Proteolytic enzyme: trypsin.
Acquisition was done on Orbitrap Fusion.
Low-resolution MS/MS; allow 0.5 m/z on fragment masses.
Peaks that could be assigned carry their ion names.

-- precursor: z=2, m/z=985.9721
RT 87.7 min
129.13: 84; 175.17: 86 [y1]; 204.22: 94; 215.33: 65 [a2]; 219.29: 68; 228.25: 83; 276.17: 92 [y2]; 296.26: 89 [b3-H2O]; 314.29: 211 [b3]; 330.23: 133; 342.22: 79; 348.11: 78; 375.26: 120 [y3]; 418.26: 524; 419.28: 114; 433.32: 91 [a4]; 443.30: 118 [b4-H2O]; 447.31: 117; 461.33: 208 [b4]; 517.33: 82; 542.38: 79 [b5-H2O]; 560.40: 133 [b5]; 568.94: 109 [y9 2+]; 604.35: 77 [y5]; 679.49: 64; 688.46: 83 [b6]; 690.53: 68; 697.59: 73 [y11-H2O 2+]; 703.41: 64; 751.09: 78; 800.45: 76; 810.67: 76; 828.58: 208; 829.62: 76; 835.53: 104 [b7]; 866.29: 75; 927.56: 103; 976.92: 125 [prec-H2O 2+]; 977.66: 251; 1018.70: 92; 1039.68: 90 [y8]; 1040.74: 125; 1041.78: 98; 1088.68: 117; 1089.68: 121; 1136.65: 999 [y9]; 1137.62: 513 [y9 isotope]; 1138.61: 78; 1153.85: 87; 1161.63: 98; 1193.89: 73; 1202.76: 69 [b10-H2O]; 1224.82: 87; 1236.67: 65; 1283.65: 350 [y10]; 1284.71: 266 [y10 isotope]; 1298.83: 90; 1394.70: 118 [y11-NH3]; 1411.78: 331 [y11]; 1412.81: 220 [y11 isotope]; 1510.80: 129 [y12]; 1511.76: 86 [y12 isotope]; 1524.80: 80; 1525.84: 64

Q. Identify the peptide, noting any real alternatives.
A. EIAFVQFPQC[+57.0215]FDNVTR - 0.99

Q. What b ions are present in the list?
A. b3, b4, b5, b6 and b7.